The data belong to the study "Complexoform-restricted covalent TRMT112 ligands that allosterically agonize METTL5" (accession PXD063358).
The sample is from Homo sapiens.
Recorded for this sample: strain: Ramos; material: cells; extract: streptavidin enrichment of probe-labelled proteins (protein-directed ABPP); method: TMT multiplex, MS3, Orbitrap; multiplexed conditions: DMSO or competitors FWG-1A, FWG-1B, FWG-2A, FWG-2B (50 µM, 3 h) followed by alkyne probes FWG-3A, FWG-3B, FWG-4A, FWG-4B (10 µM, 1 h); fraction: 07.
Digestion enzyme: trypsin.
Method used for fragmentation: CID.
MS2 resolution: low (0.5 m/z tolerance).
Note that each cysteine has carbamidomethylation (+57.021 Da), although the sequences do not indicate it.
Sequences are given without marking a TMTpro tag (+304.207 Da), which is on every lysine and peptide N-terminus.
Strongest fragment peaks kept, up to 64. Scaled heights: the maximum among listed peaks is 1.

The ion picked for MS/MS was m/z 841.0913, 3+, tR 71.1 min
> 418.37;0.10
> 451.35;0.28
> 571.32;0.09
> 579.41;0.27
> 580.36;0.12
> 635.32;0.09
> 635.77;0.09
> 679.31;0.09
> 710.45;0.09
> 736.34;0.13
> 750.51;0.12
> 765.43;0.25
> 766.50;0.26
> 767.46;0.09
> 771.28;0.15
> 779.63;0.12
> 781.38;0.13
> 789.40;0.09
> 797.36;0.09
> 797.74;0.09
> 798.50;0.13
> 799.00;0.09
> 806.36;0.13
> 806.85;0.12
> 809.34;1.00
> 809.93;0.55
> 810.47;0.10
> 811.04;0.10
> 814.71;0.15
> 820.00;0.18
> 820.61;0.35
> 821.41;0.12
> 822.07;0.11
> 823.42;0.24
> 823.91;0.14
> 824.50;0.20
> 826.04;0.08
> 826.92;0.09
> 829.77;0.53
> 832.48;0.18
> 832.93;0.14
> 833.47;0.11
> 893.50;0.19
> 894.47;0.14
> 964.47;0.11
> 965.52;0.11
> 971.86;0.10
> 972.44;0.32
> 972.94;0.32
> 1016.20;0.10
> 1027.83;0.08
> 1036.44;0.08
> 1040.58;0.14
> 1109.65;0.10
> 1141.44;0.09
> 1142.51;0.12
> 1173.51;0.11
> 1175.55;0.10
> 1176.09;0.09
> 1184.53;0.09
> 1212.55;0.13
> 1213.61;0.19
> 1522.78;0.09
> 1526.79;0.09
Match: FM[Oxidation]VADDAAAGSGGSAQWQK
Estimated confidence: high, 90%
Alternatives: -
Modified residues: oxidation on M2 | Elemental formula: C97[13C]14H171N25[15N]4O35S | Matched intensity: 25% | Bond coverage: 11 of 18 | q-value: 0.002 | Taxon: Homo sapiens
Fragment assignments: 451.35 = y1 | 571.32 = a2 or b8^2 | 579.41 = y2 | 580.36 = y2 iso1 | 635.32 = b10^2 | 679.31 = b11^2 | 736.34 = b13^2 | 765.43 = y3 | 779.63 = b14^2 | 893.50 = y4 | 894.47 = y4 iso1 | 964.47 = y5 | 972.44 = b17^2 | 1036.44 = b18^2 | 1141.44 = b8 | 1212.55 = b9 | 1522.78 = y13